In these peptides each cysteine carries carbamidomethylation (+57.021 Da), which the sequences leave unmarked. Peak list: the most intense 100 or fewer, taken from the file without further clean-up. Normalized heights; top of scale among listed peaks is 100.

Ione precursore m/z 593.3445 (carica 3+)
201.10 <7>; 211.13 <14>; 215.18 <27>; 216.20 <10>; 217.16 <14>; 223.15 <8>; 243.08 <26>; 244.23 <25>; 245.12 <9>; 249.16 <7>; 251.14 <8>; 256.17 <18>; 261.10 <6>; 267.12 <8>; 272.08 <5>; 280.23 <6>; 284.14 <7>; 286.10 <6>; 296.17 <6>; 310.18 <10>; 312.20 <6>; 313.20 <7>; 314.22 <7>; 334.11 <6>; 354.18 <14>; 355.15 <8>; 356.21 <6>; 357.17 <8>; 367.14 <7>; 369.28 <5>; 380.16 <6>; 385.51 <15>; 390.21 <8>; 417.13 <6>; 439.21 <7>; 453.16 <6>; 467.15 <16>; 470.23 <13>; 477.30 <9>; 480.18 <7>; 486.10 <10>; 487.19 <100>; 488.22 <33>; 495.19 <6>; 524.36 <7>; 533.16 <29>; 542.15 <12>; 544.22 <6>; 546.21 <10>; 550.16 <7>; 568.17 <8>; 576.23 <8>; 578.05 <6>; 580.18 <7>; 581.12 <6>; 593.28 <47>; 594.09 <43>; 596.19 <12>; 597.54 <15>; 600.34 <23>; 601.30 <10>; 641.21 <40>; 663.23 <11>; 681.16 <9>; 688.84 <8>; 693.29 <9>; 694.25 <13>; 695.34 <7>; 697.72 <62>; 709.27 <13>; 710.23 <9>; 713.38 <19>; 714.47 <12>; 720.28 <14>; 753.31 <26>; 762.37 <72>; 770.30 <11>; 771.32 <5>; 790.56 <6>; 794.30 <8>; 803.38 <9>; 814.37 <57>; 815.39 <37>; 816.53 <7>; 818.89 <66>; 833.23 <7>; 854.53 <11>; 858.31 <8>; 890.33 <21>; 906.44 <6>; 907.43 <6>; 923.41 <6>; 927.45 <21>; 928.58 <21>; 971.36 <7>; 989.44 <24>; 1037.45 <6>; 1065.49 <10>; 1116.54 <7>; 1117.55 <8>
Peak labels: 390.21 [y3 +SKR]; 487.19 [y4 +P]; 600.34 [y5 +I]; 713.38 [y6 +L]; 814.37 [y7 +T]; 927.45 [y8 +I]; 597.54 [y10^2+ +EH]; 641.21 [y11^2+ +S]; 697.72 [y12^2+ +L]; 762.37 [y13^2+ +E]; 818.89 [y14^2+ +L]; 546.21 [y14^3+]; 256.17 [b3 +AAL]; 1065.49 [b10]; 286.10 [y2-17]; 367.14 [b4-18]; 480.18 [b5-18]; 470.23 [y4-17 or a5]; 533.16 [b10^2+ or y9^2+]; 488.22 [y4 isotope]; 601.30 [y5 isotope]; 815.39 [y7 isotope]
Match: AALELSEHITLIPSKR
Reliability: confident, 99%
Not ruled out: none
Molecular formula: C79H136N22O24
Theoretical neutral mass: 1777.0098 Da
Intensity explained: 44%
Organism: Bacillus subtilis
Precursor neutral mass: 1777.012 Da

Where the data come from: Taxonomy: Bacillus subtilis subsp. subtilis NCIB 3610 = ATCC 6051 = DSM 10. Recorded for this sample: strain: NCIB 3610; material: pellicle biofilm cells; time: 28 h. The proteins had been digested by trypsin. The technique used to fragment the peptides was HCD. The fragment scans are low resolution (about ±0.5 m/z).